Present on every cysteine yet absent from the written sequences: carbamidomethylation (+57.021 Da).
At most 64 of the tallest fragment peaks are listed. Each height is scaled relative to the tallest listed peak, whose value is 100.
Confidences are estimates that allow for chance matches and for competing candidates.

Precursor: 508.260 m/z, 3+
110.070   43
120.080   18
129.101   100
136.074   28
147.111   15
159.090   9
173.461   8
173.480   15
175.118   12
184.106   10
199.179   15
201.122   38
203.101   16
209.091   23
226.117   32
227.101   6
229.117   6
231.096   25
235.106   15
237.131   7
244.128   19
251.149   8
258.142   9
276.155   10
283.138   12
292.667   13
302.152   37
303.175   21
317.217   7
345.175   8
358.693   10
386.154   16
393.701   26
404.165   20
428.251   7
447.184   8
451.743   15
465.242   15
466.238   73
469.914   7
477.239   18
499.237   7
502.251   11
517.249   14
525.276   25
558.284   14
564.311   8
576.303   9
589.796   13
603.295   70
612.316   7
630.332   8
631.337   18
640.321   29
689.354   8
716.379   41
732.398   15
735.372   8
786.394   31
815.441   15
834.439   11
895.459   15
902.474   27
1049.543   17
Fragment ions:
y1+	175.118
y3+	303.175
y4+	466.238
y5+	603.295
y5++	302.152
y6+	716.379
y6++	358.693
y7+	815.441
y8+	902.474
y8++	451.743
y9+	1049.543
y9++	525.276
y10++	589.796
y11++	640.321
y12+++	469.914
b2+	244.128
b3+	345.175
b2-H2O+	226.117
b2-NH3+	227.101
precursor-H2O+++	502.251
TE-CO internal	203.101
TE internal	231.096
FS internal	235.106
LH internal	251.149
imm. H	110.070
imm. F	120.080
imm. Y	136.074
Candidate sequences: {"DKTEFSVLHYAGR": "99%"}
Formula: C68H103N19O21
Calculated mass: 1521.7576 Da
Explained intensity: 52%
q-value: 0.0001
Protein match: Myosin-11-like isoform X1 (ROHU_015601, A0A498NNZ3)
Neutral mass: 1521.758 Da
Probably mixed in: EHHIIYTWQGLK, 3+, precursor 508.94. Ions: y1+ 147.111, y3+ 317.217, b3+ 404.165, b4+ 517.249, b5+ 630.332, y6+ 732.398, y7+ 895.459

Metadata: Sampled organism(s): Labeo rohita. Proteomic comparison of intestine tissue of Labeo rohita (rohu) infected with Aeromonas hydrophila versus PBS-injected controls, sampled 48 hours after challenge. Label-free discovery proteomics on four pooled samples per group, with targeted SRM validation. Sample conditions: material: intestine tissue; treatment: vehicle (PBS injection); time: 48 hours post infection. Digestion enzyme: trypsin. Spectra were acquired by HCD fragmentation; the instrument was Orbitrap Fusion.